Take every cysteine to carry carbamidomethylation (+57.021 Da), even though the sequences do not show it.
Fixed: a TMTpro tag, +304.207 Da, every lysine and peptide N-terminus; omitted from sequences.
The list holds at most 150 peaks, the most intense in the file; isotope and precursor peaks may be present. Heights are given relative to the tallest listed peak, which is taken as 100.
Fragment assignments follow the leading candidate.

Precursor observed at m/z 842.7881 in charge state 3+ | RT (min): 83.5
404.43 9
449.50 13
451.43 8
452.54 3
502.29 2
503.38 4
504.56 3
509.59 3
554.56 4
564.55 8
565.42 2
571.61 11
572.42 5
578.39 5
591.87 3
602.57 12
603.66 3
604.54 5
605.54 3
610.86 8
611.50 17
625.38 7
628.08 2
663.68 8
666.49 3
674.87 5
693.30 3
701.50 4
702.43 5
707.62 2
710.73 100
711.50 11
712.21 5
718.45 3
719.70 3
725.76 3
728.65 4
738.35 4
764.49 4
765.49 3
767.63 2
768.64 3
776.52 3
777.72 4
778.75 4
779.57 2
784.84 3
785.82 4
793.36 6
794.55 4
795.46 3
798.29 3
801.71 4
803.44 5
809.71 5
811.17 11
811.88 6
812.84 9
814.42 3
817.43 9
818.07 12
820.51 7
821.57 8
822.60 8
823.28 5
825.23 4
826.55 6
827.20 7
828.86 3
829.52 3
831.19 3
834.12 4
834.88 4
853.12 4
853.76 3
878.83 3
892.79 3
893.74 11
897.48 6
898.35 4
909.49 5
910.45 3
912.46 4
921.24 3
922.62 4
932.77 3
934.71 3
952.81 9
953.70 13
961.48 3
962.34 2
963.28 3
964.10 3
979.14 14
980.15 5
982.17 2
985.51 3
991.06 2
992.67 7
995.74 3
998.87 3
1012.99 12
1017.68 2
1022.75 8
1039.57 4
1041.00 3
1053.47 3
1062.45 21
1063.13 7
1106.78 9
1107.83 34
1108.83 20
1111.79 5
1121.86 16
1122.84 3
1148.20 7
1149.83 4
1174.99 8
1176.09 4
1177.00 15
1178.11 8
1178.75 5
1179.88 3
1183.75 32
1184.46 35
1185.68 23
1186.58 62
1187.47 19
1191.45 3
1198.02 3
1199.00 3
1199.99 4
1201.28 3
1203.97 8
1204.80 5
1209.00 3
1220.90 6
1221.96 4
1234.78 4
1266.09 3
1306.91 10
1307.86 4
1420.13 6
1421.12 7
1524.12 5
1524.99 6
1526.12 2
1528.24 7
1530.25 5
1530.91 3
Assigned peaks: 571.61 (y4) | 449.50 (y7^2+ +LGR) | 1220.90 (y10 +PPE) | 710.73 (y12^2+ +AQ) | 817.43 (y14^2+ +VD) | 1012.99 (y17^2+ +TCE) | 1062.45 (y18^2+ +V) | 404.43 (b1 +V) | 604.54 (b3 +VT) | 893.74 (b5 +CE) | 992.67 (b6 +V) | 1107.83 (b7 +D) | 1178.75 (b8 +A) | 1306.91 (b9 +Q) | 1177.00 (b18^2+) | 572.42 (y4 iso1) | 1108.83 (b7 iso1) | 1179.88 (b8 iso1) | 1221.96 (y10 iso1) | 1307.86 (b9 iso1)
Hits:
#1 VVTCEVDAQPPELGRPLWR	high
PTMs: only the fixed ones | Elemental formula: C106[13C]7H181N29[15N]2O32S | Monoisotopic mass: 2525.3385 Da | Mass error: +1.6 ppm | Explained intensity: 28% | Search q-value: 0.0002 | Protein: Catechol O-methyltransferase domain-containing protein 1 (COMTD1, Q86VU5) | Position in protein: 130-148 | Order not shown by the fragments: C4-E5, P10-E12, L13-R15, P16-W18

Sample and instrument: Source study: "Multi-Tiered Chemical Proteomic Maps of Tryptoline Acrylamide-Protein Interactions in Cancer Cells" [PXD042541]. Sample from Homo sapiens. Conditions of this sample: strain: Ramos; material: cells. Protein digestion was performed with trypsin. The peptide ions were fragmented by CID. Fragment m/z values are accurate only to about 0.5.